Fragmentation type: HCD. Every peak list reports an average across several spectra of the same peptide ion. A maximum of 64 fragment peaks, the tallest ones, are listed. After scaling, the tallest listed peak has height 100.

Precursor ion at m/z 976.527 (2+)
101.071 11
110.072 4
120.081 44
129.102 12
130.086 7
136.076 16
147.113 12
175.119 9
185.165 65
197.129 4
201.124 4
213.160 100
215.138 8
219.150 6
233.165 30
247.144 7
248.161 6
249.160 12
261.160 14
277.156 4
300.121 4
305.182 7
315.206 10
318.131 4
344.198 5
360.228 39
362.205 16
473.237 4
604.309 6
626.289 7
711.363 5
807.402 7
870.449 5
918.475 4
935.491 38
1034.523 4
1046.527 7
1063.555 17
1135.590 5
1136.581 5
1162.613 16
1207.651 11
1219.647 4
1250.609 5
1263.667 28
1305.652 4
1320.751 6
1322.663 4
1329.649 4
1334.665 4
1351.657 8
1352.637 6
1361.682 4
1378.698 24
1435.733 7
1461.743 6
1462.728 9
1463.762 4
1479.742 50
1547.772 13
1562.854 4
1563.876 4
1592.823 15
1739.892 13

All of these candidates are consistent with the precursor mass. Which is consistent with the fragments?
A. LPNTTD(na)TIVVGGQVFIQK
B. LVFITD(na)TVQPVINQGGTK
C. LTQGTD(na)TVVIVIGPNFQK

Option B: LVFITD(na)TVQPVINQGGTK. Matched ions (b and y): 1 for A, 14 for B and 2 for C.

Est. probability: 0.99
Peak identities: 147.113 (y1 +K) | 248.161 (y2 +T) | 305.182 (y3 +G) | 362.205 (y4 +G) | 604.309 (y6 +NQ) | 1378.698 (y13) | 1479.742 (y14 +T) | 1592.823 (y15 +I) | 1739.892 (y16 +F) | 870.449 (y16^2+) | 213.160 (b2 +LV) | 360.228 (b3 +F) | 711.363 (b6 +ITD(na)) | 1136.581 (b10) | 129.102 (y1-18) | 130.086 (y1-17) | 344.198 (y4-18) | 473.237 (y5-17) | 1361.682 (y13-17) | 1461.743 (y14-18) | 1462.728 (y14-17) | 185.165 (a2) | 197.129 (int PV) | 201.124 (int TV) | 215.138 (int IT) | 219.150 (int VF-28) | 233.165 (int FI-28) | 247.144 (int VF) | 261.160 (int FI) | 101.071 (immonium Q) | 120.081 (immonium F)